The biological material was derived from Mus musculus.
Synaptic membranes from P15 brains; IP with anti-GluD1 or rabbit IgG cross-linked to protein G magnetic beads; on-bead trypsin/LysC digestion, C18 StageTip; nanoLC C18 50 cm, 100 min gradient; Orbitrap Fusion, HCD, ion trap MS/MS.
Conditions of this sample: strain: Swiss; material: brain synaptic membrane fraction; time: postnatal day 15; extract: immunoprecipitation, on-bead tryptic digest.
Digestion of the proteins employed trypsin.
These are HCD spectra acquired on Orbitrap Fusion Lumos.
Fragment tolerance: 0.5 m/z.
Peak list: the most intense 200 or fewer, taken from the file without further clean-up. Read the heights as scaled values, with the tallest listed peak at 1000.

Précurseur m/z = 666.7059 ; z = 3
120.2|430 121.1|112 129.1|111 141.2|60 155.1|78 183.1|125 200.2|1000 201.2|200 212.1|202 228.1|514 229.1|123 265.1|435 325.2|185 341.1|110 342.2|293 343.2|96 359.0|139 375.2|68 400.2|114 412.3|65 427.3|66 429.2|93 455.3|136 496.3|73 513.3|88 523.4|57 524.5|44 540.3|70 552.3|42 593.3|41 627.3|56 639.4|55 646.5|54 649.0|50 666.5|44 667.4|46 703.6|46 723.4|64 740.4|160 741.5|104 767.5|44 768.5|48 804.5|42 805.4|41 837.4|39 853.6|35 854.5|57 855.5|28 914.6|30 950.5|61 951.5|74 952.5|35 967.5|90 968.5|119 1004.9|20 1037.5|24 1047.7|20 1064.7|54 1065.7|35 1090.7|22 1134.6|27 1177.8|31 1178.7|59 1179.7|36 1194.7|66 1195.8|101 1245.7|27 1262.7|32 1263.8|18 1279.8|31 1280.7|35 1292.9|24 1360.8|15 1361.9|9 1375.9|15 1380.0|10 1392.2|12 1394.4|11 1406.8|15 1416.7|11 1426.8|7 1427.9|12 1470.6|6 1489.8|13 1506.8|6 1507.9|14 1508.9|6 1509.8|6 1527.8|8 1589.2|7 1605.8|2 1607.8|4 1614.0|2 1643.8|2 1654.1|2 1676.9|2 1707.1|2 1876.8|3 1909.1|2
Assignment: NINIGDLNIKVPNLSQFV
ID confidence: almost certain
PTMs: none
Formula: C90H148N24O27
Theoretical neutral mass: 1997.0946 Da
Precursor mass error: +0.6 ppm
Intensity explained: 53%
Backbone bonds with an ion: 11 of 17
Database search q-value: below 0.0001
Taxon: Mus musculus
Neutral mass: 1997.096 Da
Interpreted peaks: 120.2: immonium F; 200.2: a2; 228.1: b2; 265.1: y2; 325.2: b3-NH3; 342.2: b3; 375.2: y3-H2O; 427.3: a4; 455.3: b4; 593.3: y5; 627.3: b6; 646.5: b12++; 703.6: b13++; 723.4: b7-NH3; 740.4: b7; 804.5: y7; 837.4: b8-NH3; 854.5: b8; 855.5: b8 iso1; 950.5: b9-NH3; 967.5: b9; 1177.8: b11-NH3; 1194.7: b11